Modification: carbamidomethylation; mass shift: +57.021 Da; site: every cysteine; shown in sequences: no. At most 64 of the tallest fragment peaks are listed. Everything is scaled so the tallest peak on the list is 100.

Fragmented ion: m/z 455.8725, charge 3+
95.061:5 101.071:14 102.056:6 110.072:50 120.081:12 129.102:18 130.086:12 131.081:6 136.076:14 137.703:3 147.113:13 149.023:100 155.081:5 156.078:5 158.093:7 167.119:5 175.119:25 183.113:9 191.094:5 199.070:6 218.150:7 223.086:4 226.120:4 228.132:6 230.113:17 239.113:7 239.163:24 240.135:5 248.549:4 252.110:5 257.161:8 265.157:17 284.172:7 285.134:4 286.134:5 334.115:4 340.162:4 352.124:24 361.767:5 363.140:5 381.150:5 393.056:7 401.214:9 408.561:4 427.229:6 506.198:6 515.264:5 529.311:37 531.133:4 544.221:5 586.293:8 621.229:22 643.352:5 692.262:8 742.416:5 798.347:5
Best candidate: (+42.01)-HGDPGDAAQQEAK, 0.85; else other, 0.15
Theoretical neutral mass: 1364.5957 Da; Precursor error: -0.0 ppm; Bonds covered: 6 of 12; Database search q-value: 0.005; Residues the ladder does not order: H1-D3, P4-G5, A8-E11
Fragment assignments: 110.072 imm H; 352.124 b3; 621.229 b6; 129.102 y1-H2O; 101.071 imm Q; 147.113 y1; 130.086 y1-NH3; 692.262 b7; 218.150 y2; 102.056 imm E; 506.198 b5; 334.115 b3-H2O

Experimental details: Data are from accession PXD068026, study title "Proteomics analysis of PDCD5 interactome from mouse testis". The material is from Mus musculus. Conditions of this sample: material: testis; genotype: wild type; extract: PDCD5 immunoprecipitate. The digest was prepared with trypsin. Source instrument: Q Exactive Plus. Where isotope peaks gave a fragment's charge, it was converted to its singly charged m/z.